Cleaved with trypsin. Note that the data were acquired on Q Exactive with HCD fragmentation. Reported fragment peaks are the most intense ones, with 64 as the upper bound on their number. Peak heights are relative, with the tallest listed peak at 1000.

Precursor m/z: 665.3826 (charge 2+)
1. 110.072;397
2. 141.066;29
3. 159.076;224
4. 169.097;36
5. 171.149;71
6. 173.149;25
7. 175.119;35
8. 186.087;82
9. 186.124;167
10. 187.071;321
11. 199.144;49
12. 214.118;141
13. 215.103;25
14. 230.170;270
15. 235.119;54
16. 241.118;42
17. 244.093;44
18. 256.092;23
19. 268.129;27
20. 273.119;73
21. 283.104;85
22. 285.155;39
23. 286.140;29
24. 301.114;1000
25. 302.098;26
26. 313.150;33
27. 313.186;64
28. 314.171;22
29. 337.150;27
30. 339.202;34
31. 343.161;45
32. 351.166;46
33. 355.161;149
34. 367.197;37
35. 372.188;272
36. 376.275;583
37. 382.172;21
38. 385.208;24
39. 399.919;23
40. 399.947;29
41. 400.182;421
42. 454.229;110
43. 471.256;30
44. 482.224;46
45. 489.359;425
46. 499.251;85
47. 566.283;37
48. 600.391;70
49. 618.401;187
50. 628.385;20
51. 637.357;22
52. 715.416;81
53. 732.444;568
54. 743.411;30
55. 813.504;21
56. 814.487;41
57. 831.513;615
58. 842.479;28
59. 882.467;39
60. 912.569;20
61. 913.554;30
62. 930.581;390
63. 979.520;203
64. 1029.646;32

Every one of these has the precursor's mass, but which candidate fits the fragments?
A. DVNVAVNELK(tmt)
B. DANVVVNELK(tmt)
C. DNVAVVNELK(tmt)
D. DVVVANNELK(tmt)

The peptide is DANVVVNELK(tmt) (B).

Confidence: 0.99
Ion assignments: a2+ 159.076, int VV-CO 171.149, int AN 186.087, int NV-CO 186.124, b2+ 187.071, int VV 199.144, int NV 214.118, intact tag 230.170, int NE 244.093, a3+ 273.119, b3-H2O+ 283.104, int ANV 285.155, b3+ 301.114, int NVV 313.186, int VNE 343.161, a4+ 372.188, y1+ 376.275, b4-H2O+ 382.172, b4+ 400.182, a5+ 471.256, b5-NH3+ 482.224, y2+ 489.359, b5+ 499.251, y3-H2O+ 600.391, y3+ 618.401, y4-NH3+ 715.416, y4+ 732.444, y5-H2O+ 813.504, y5-NH3+ 814.487, y5+ 831.513, y6-H2O+ 912.569, y6-NH3+ 913.554, y6+ 930.581, y7+ 1029.646